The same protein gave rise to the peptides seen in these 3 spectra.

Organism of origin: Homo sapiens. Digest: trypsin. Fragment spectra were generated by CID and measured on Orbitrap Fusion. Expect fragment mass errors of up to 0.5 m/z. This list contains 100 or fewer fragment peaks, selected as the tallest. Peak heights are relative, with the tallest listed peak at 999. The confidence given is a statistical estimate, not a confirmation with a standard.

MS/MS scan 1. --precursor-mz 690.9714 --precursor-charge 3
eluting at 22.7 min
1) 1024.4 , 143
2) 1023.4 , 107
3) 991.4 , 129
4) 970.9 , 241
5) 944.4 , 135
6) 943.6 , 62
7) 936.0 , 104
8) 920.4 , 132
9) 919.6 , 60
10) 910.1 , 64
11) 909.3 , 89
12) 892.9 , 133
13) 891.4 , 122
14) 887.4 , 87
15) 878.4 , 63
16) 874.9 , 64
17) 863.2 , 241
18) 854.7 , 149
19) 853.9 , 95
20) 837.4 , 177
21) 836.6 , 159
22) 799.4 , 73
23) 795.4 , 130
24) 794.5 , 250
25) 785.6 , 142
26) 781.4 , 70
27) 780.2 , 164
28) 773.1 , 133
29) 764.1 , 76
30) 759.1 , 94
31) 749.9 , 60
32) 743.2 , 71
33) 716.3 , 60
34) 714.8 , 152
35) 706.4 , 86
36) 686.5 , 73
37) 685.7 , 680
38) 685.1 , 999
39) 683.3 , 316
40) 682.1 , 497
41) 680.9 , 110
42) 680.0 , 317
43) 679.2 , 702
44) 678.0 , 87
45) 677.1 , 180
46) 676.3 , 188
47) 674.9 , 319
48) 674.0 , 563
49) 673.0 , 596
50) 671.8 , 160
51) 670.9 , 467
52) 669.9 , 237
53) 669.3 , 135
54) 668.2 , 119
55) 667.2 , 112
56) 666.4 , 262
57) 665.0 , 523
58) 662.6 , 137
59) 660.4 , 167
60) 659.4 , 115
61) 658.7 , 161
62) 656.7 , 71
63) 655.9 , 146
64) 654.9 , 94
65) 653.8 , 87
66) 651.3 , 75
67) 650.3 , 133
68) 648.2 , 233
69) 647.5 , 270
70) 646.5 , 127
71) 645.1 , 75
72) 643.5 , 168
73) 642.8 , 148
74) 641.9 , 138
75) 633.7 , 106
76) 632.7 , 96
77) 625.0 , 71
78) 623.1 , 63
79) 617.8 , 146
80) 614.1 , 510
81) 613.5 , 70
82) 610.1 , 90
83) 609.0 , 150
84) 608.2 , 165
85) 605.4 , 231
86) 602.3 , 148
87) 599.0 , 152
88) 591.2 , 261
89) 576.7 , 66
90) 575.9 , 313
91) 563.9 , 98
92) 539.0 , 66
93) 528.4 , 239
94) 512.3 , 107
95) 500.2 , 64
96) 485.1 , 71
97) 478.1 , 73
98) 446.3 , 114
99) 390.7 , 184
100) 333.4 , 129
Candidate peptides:
  MTNHC(cam)VFSANEDHETIR(+10) 0.99
Identified fragments: 512.3 is y8^2; 528.4 is y4; 575.9 is y14^3; 591.2 is y10^2; 646.5 is b11^2; 665.0 is y11^2; 685.1 is prec-H2O^3; 743.2 is b6; 780.2 is y6; 794.5 is y13^2; 863.2 is y14^2; 878.4 is b15-H2O^2; 887.4 is b15^2; 909.3 is y7; 910.1 is y7 M+1; 1023.4 is y8

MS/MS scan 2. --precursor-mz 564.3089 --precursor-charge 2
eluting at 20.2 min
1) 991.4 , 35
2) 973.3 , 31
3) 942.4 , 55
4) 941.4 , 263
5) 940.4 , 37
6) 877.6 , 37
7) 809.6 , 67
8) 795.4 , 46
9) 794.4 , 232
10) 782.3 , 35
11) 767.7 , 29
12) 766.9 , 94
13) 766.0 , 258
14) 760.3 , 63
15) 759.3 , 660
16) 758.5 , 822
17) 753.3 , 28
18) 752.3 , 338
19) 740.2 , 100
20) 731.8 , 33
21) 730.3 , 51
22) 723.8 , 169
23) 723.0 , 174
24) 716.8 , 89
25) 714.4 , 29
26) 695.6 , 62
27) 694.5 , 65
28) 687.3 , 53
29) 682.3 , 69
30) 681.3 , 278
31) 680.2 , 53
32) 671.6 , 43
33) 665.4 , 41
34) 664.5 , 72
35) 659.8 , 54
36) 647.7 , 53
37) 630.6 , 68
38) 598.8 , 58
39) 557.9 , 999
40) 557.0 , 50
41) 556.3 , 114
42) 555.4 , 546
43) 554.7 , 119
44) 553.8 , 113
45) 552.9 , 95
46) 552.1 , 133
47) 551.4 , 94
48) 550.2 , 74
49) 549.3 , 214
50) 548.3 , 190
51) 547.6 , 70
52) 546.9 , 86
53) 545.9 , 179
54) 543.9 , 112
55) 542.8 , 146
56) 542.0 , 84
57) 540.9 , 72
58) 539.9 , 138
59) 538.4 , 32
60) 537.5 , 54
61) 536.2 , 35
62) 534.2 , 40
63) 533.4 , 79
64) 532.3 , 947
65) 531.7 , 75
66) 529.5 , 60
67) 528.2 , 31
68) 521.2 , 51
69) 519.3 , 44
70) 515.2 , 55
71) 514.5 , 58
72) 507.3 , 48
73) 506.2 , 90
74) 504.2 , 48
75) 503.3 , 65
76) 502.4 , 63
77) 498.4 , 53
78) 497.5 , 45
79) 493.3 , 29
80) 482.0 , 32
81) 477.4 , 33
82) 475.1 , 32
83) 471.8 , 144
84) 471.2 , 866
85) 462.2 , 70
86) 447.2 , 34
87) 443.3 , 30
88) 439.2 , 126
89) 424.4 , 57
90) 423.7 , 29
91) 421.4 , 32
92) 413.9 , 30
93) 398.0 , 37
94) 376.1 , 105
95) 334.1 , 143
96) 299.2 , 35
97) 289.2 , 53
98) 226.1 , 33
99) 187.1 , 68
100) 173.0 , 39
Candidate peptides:
  SVFLDQM(ox)K(+8)K(+8) 0.95
Identified fragments: 187.1 is b2; 334.1 is b3; 447.2 is b4; 471.2 is y7^2; 549.3 is y4-NH3; 550.2 is y4-NH3 M+1; 555.4 is prec-H2O^2; 681.3 is y5; 682.3 is y5 M+1; 794.4 is y6; 795.4 is y6 M+1; 941.4 is y7; 942.4 is y7 M+1; 973.3 is b8

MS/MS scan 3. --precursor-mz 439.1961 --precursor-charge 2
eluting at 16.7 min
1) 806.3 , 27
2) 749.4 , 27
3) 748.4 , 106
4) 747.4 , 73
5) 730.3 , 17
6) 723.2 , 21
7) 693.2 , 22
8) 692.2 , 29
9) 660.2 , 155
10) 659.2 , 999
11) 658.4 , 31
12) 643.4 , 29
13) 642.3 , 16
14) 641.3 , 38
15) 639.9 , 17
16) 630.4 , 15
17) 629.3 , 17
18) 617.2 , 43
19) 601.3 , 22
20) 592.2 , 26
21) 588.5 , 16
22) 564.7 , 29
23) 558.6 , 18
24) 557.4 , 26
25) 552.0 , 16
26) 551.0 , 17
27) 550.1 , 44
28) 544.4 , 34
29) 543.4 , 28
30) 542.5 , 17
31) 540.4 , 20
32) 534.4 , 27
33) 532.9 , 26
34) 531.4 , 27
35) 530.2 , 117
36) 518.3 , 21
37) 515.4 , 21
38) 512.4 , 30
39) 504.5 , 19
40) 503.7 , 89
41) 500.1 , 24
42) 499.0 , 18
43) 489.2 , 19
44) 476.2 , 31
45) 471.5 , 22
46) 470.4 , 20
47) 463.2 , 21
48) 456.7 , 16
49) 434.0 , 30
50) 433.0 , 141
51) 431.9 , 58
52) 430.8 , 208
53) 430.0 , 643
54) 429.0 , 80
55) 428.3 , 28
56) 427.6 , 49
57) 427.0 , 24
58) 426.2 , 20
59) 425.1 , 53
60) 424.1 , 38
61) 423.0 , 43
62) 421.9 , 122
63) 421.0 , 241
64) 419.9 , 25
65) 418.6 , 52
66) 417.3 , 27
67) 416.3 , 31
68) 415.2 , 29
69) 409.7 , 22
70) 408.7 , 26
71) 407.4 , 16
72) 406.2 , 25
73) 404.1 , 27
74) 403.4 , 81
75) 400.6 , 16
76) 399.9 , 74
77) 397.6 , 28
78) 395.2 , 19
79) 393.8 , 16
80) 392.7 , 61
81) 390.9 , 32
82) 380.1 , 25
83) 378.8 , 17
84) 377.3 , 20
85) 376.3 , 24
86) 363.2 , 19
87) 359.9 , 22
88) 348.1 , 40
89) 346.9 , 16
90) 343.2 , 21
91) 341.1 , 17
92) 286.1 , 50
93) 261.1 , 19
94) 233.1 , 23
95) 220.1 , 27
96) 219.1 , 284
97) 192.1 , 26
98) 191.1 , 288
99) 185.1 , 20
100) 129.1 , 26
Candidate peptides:
  AFEDEMK(+8) 0.99
Identified fragments: 191.1 is a2; 219.1 is b2; 286.1 is y2; 348.1 is b3; 415.2 is y3; 430.0 is prec-H2O^2; 463.2 is b4; 530.2 is y4; 592.2 is b5; 641.3 is y5-H2O; 659.2 is y5; 660.2 is y5 M+1; 723.2 is b6; 806.3 is y6

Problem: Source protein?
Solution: eIF5-mimic protein 1 (BZW2, Q9Y6E2).

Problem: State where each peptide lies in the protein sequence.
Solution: MTNHCVFSANEDHETIR (93-109), AFEDEMK (128-134), SVFLDQMKK (392-400).

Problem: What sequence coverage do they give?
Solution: covered=33; length=419 residues; coverage=8%